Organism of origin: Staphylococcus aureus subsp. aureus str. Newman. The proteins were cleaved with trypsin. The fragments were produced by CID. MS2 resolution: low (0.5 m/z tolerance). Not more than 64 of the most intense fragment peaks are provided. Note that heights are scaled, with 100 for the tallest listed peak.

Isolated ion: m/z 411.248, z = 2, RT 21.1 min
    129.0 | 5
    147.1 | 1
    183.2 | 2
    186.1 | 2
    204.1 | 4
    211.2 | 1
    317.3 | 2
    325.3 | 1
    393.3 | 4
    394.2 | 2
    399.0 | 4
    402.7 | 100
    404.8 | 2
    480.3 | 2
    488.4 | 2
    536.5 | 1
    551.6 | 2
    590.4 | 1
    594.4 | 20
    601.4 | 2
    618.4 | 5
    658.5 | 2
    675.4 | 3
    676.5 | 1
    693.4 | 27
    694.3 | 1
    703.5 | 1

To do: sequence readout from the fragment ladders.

Precursor (2+) at m/z 411.248: neutral mass 820.481 Da.

Stepping through the y ions from the C-terminus, beginning from water plus a proton (19.018):
y1 147.1: +128.1 = K/Q
y2 204.1: +57.0 = G
y3 317.3: +113.2 = L/I
y4 480.3: +163.0 = Y
y5 594.4: +114.1 = N
y6 693.4: +99.0 = V
From the last y ion to the whole peptide (MH+): 128.1 = K/Q

Reading from the N-terminal end, the b series starts at a proton (1.007):
b ion 618.4: +617.4 = an unresolved gap
b ion 675.4: +57.0 = G
From the last b ion up to MH+ less water: 128.1 = K/Q

The match is KVNYIGK (calculated mass 820.481 Da). Caveat: nothing in these steps tells L from I or K from Q.

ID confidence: 0.99
Peak identities: y1-H2O at 129.0, y1 at 147.1, y2 at 204.1, y3 at 317.3, precursor-H2O++ at 402.7, y4 at 480.3, y5 at 594.4, b5-NH3 at 601.4, b5 at 618.4, b6 at 675.4, y6 at 693.4, y6 13C at 694.3